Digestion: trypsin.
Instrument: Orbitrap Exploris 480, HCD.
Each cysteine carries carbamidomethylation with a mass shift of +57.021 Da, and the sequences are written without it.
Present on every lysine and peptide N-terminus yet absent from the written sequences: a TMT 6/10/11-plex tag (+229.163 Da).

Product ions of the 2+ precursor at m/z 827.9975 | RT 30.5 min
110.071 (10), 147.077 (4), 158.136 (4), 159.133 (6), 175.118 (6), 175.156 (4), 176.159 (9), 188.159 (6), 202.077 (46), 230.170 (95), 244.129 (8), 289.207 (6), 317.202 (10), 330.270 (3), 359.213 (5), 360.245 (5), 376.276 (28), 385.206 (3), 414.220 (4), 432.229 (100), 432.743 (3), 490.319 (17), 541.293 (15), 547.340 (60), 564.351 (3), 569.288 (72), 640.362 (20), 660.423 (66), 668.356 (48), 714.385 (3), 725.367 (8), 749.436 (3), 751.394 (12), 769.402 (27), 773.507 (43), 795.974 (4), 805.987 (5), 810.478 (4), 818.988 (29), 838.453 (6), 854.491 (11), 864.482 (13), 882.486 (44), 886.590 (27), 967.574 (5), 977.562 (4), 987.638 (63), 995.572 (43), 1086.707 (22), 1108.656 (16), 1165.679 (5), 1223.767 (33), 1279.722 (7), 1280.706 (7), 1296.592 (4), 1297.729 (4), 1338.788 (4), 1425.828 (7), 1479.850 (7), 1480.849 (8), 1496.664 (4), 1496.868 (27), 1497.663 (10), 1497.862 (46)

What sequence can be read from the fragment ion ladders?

Precursor record: m/z 827.9975 | charge 2+ | neutral mass 1653.980 Da.

From the C-terminus, the y series, with water plus one proton (19.018) as its origin:
y1 376.276: +357.258 = K(+229.16)
y2 490.319: +114.043 = N
y3 547.340: +57.021 = G
y4 660.423: +113.083 = L/I
y5 773.507: +113.084 = L/I
y6 886.590: +113.083 = L/I
y7 987.638: +101.048 = T
y8 1086.707: +99.069 = V
y9 1223.767: +137.060 = H
y10 1338.788: +115.021 = maybe D
Gap from the last y ion to MH+: 316.20 = S with the terminal +229.16

b fragments, read from the N-terminus, starting with one proton (1.007):
b1 317.202: +316.195 = S with the terminal +229.16
b2 432.229: +115.027 = maybe D
b3 569.288: +137.059 = H
b4 668.356: +99.068 = V
b5 769.402: +101.046 = T
b6 882.486: +113.084 = L/I
b7 995.572: +113.086 = L/I
b8 1108.656: +113.084 = L/I
b9 1165.679: +57.023 = G
b10 1279.722: +114.043 = N
Delta mass, final b ion to full peptide (MH+ minus water): 357.26 = K(+229.16)

The steps fix S(115.027 Da)HVTLLLGNK, where a mass stands for residues that they leave open. Leu and Ile weigh the same, so both are written L.

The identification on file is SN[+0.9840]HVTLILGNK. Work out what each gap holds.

115.027 Da is N[+0.9840], whose residues add up to 115.027.
Peptide mass: 1653.982 Da (calculated).

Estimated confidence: 99%
Matched peaks: immonium H (110.071), cleaved tag (230.170), a1+ (289.207), b1+ (317.202), y1+ (376.276), b5++ (385.206), b2-H2O+ (414.220), b2+ (432.229), b6-H2O++ (432.743), y2+ (490.319), a3+ (541.293), y3+ (547.340), b3+ (569.288), b10++ (640.362), y4+ (660.423), b4+ (668.356), b5-H2O+ (751.394), b5+ (769.402), y5+ (773.507), precursor-H2O++ (818.988), a6+ (854.491), b6-H2O+ (864.482), b6+ (882.486), y6+ (886.590), a7+ (967.574), b7-H2O+ (977.562), y7+ (987.638), b7+ (995.572), y8+ (1086.707), b8+ (1108.656), b9+ (1165.679), y9+ (1223.767), b10+ (1279.722), y10+ (1338.788)